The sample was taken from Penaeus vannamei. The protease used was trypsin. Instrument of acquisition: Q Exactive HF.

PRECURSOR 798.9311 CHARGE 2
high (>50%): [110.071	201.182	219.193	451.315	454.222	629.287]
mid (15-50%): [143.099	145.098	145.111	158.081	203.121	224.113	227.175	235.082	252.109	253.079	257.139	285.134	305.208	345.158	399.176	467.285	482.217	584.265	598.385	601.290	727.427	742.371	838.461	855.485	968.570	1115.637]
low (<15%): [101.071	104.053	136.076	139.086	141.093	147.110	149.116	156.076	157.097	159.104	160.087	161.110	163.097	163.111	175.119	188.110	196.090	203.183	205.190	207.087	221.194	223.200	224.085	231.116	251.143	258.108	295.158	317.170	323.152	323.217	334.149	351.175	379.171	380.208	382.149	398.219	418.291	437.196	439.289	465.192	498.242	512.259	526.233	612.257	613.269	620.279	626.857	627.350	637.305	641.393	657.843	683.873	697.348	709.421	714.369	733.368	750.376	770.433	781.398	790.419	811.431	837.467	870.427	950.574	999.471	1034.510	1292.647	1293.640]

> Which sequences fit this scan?
MVNHFIQEFK(itraq8) - 0.99

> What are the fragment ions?
101.071 [imm(Q)], 104.053 [imm(M)], 110.071 [imm(H)], 203.121 [a2], 231.116 [b2], 345.158 [b3], 351.175 [int(VNH)], 398.219 [int(HFI)], 399.176 [int(NHF)], 451.315 [y1], 454.222 [a4], 465.192 [b4-NH3], 482.217 [b4], 498.242 [int(VNHF)], 512.259 [int(NHFI)], 598.385 [y2], 601.290 [a5], 612.257 [b5-NH3], 626.857 [y7^2+], 629.287 [b5], 683.873 [y8^2+], 709.421 [y3-H2O], 727.427 [y3], 742.371 [b6], 790.419 [prec-NH3^2+], 838.461 [y4-NH3], 855.485 [y4], 870.427 [b7], 968.570 [y5], 999.471 [b8], 1115.637 [y6]